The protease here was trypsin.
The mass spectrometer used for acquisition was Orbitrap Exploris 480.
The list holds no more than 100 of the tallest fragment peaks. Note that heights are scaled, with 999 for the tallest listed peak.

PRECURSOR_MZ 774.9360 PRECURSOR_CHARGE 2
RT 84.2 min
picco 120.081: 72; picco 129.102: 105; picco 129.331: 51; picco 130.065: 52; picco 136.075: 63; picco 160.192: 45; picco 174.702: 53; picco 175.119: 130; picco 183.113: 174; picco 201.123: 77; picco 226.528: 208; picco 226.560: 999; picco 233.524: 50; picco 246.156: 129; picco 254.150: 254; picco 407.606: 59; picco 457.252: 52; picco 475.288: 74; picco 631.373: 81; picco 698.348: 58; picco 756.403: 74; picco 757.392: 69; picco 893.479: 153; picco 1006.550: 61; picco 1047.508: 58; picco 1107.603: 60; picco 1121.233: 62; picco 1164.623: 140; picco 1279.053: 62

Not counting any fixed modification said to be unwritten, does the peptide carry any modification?
None to report.

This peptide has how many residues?
Peptide length = 15 residues.

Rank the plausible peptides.
1. VTALGTIFDGVQLSK: 0.99

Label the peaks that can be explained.
b3-H2O 254.150, b2-H2O 183.113, y8 893.479, y11 1164.623, y1-H2O 129.102, y6 631.373, b2 201.123, y4 475.288, imm(F) 120.081, y9 1006.550, y10 1107.603

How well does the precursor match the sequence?
The theoretical m/z is 774.9352, which gives an error of +1.0 ppm.